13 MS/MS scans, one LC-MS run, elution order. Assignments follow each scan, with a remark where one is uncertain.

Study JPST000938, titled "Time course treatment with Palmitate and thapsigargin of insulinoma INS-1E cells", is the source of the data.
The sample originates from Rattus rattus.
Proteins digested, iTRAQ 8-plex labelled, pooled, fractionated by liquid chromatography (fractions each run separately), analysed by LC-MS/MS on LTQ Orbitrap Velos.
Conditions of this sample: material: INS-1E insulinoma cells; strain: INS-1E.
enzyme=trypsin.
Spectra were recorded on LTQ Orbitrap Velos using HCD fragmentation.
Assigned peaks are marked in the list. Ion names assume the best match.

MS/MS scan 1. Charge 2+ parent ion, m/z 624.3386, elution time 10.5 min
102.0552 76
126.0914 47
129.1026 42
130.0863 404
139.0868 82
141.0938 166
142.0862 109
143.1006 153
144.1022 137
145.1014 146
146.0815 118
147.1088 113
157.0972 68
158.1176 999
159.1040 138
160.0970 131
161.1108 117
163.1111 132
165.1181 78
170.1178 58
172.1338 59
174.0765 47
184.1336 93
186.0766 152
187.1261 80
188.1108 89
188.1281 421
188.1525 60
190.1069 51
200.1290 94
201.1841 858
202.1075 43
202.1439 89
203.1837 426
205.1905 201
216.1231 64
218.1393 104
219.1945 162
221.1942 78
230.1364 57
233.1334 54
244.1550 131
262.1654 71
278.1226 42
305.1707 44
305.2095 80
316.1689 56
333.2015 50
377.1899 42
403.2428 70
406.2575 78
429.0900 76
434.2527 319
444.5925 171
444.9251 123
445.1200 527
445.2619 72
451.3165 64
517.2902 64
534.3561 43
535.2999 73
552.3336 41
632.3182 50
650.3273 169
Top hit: no reliable match

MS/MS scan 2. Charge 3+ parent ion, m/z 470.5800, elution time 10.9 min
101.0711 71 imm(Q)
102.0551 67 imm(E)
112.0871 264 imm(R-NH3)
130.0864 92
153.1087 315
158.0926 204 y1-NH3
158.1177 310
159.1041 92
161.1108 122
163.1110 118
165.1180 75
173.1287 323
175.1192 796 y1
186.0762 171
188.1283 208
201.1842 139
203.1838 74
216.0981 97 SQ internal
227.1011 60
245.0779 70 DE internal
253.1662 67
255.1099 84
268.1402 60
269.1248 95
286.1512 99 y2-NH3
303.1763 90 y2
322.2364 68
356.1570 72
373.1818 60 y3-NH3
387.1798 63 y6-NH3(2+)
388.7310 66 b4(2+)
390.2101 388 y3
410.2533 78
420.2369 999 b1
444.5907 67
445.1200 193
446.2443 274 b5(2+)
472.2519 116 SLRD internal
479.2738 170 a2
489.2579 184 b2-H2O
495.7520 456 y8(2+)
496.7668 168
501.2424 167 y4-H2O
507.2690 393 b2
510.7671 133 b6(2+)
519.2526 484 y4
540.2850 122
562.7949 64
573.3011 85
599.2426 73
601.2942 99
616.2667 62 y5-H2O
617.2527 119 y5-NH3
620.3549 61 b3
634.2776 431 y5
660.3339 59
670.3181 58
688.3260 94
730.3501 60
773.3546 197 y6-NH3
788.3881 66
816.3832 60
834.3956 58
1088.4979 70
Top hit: [iTRAQ8plex]-DSLRDESQR
How sure: very high
Modifications: an iTRAQ 8-plex tag on the N-terminus | Error: -2.2 ppm | Source protein: Coiled-coil domain-containing protein 43 (Ccdc43, Q5BK07)

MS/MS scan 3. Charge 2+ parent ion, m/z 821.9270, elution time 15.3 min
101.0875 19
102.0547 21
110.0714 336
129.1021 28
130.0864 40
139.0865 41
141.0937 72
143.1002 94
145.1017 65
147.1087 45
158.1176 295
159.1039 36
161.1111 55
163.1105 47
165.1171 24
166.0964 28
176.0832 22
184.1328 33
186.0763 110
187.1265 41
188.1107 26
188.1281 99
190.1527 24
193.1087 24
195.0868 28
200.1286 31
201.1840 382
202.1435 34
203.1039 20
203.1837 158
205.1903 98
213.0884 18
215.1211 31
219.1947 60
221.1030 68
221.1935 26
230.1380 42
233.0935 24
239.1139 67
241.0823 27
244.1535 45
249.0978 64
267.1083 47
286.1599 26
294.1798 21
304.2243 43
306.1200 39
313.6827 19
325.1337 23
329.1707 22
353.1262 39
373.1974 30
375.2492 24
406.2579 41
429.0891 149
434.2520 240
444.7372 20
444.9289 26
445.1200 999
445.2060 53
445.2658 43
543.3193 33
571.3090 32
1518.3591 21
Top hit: unidentified

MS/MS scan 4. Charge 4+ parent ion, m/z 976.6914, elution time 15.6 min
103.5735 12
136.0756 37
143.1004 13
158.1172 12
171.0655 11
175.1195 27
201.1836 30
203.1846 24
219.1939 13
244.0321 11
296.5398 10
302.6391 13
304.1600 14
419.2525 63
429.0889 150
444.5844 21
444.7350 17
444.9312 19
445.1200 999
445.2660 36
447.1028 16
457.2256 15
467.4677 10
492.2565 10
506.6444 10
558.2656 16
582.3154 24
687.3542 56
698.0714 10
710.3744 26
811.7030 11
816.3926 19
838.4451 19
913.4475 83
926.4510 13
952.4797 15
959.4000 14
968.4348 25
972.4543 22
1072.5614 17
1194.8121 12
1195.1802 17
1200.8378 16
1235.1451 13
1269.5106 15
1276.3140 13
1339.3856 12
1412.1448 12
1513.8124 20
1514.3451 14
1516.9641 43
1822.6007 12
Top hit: unknown

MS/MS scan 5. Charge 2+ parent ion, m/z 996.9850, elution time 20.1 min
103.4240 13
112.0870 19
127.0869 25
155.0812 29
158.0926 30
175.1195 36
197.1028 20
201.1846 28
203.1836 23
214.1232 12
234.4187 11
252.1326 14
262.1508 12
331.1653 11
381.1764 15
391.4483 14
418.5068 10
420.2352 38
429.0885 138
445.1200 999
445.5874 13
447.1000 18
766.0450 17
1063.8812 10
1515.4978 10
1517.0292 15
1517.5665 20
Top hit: not identified

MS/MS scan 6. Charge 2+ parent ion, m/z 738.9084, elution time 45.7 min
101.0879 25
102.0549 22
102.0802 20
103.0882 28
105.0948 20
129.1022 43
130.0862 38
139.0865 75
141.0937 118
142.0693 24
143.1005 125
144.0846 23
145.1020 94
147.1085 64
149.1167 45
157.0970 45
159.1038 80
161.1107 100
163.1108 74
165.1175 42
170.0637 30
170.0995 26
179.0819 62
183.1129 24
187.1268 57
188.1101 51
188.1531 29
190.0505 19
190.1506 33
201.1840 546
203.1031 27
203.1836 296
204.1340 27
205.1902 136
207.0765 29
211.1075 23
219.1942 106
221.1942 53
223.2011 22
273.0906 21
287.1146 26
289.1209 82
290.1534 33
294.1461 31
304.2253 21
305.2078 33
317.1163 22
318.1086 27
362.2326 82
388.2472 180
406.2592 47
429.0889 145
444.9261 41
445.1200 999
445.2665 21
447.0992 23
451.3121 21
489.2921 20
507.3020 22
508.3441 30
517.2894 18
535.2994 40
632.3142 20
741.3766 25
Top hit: none found

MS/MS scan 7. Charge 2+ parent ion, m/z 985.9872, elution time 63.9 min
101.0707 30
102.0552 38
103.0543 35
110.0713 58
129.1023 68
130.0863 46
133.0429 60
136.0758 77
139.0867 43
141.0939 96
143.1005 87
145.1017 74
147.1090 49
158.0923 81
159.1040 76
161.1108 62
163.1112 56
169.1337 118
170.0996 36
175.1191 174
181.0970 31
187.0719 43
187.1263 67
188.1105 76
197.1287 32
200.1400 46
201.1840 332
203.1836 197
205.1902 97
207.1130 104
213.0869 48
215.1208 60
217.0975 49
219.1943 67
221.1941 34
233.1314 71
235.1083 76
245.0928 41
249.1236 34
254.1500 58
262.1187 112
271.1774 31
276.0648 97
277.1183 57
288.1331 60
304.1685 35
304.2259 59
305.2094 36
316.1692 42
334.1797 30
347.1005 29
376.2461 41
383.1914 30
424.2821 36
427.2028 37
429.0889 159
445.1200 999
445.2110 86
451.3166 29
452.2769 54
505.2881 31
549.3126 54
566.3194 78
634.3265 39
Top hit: none found

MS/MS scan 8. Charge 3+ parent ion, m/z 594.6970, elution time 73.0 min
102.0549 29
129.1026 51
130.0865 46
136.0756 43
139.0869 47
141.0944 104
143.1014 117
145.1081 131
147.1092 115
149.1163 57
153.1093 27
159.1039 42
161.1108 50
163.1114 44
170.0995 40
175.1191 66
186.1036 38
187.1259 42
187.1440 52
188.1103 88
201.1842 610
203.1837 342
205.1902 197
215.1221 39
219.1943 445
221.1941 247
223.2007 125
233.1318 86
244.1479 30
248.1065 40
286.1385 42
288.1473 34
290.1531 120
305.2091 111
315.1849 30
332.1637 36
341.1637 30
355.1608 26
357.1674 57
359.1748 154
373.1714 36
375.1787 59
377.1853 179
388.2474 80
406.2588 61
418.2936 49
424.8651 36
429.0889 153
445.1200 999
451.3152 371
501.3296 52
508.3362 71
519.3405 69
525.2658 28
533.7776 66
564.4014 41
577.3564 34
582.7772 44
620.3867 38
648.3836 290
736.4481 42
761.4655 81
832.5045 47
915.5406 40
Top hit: unidentified

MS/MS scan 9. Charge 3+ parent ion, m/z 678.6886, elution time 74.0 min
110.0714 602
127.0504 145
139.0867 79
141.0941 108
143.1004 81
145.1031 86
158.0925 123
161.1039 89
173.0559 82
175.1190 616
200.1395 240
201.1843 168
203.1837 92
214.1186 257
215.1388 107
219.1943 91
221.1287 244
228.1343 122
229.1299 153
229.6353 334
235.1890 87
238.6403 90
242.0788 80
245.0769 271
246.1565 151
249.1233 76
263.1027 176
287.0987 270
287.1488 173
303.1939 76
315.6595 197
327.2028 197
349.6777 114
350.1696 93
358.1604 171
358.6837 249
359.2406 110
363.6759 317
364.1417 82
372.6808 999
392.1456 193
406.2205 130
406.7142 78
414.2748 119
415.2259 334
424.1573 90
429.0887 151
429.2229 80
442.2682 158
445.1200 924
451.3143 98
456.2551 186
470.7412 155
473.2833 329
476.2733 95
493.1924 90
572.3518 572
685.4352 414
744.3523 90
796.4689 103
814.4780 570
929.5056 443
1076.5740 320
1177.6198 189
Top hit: no confident match

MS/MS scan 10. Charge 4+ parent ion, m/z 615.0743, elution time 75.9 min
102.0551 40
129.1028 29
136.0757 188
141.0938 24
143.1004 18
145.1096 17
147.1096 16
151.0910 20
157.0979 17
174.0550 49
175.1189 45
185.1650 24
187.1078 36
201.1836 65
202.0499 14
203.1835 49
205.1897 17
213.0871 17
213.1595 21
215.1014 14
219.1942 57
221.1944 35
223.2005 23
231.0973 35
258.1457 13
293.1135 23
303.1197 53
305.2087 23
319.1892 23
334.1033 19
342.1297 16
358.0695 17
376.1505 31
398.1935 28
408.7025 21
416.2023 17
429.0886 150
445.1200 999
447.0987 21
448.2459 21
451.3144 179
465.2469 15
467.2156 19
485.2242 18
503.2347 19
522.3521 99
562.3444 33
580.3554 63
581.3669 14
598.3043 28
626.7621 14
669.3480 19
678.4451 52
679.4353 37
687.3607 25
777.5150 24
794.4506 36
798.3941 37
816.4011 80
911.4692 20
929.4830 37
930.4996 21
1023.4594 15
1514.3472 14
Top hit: unknown

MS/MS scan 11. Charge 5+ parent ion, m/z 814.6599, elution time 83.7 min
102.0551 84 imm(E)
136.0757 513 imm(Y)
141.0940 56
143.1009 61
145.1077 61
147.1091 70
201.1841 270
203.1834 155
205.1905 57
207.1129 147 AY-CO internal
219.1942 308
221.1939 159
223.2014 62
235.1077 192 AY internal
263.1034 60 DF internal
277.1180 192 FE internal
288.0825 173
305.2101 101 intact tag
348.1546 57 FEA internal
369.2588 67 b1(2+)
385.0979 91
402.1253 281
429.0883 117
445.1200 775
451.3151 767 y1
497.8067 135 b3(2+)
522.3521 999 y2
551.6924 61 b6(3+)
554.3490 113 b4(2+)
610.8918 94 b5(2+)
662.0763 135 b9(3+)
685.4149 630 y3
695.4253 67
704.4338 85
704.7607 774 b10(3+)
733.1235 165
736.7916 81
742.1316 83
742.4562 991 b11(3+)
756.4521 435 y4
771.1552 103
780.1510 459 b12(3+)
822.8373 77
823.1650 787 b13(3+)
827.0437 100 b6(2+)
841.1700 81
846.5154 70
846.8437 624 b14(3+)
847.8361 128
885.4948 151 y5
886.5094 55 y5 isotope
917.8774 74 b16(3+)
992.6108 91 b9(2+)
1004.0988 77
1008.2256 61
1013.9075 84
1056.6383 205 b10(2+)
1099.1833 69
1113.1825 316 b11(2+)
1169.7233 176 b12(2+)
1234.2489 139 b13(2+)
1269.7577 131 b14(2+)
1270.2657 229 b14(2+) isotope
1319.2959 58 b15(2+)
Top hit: [iTRAQ8plex]-K[iTRAQ8plex]QEIIK[iTRAQ8plex]TTEQLIEAVNNGDFEAYAK[iTRAQ8plex]
How sure: very high
Modifications: an iTRAQ 8-plex tag on the N-terminus, an iTRAQ 8-plex tag on K1, an iTRAQ 8-plex tag on K6 and an iTRAQ 8-plex tag on K25 | Error: -4.6 ppm | Source protein: Calcium/calmodulin-dependent protein kinase type II subunit beta (Camk2b, P08413)

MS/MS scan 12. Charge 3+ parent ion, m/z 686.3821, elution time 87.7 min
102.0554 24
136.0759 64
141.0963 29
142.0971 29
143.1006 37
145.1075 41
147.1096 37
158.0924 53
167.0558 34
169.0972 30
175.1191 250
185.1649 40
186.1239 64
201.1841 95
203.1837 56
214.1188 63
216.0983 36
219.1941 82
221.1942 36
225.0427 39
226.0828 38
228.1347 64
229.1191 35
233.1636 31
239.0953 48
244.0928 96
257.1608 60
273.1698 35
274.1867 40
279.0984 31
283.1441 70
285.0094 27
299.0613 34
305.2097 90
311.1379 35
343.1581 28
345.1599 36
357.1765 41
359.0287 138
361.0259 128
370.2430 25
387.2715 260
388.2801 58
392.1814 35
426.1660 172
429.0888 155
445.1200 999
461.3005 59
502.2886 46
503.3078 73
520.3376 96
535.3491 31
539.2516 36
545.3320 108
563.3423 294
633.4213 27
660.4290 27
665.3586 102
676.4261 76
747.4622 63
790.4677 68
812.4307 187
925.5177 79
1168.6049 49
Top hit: no reliable match

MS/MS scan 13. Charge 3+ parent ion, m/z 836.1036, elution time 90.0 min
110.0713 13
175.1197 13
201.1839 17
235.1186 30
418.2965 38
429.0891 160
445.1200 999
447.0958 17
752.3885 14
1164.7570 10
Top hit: unidentified